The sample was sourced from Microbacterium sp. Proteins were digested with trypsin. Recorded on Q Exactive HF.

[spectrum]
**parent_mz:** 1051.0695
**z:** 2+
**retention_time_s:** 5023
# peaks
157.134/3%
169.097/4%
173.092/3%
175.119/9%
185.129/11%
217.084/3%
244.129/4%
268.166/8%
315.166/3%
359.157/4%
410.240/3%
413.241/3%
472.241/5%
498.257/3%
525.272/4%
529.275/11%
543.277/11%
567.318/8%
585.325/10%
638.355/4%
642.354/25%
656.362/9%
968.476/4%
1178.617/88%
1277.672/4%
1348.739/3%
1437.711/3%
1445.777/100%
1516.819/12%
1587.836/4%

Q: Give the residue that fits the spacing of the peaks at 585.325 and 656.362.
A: Between the peaks lies a gap of 71.037, matching alanine (A), for which the residue mass is 71.037.

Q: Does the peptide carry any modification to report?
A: Modifications to report: none.

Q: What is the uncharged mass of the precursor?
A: M = (m/z − 1.00728) × 2 = 2100.124 Da.

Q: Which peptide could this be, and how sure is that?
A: {"ALLDTAAPAVPLGGPDLPQER": "very high, 99%"}

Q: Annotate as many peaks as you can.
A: a2 = 157.134, int(AP) = 169.097, int(TA) = 173.092, y1 = 175.119, b2 = 185.129, int(DT) = 217.084, int(TAA) = 244.129, int(PAV) = 268.166, int(DTAA) = 359.157, b4 = 413.241, y4 = 529.275, b6-18 = 567.318, b6 = 585.325, b7-18 = 638.355, y5 = 642.354, b7 = 656.362, y9 = 968.476, y11 = 1178.617, y12 = 1277.672, y13 = 1348.739, y14 = 1445.777, y15 = 1516.819, y16 = 1587.836

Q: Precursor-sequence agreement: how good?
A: Theoretical m/z = 1051.0680, thus error = +1.4 ppm.

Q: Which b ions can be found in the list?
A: b2, b4, b6 and b7.

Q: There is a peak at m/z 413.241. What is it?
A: The signal at m/z 413.241 is annotated b4: the first 4 residues (ALLD), charge 1+.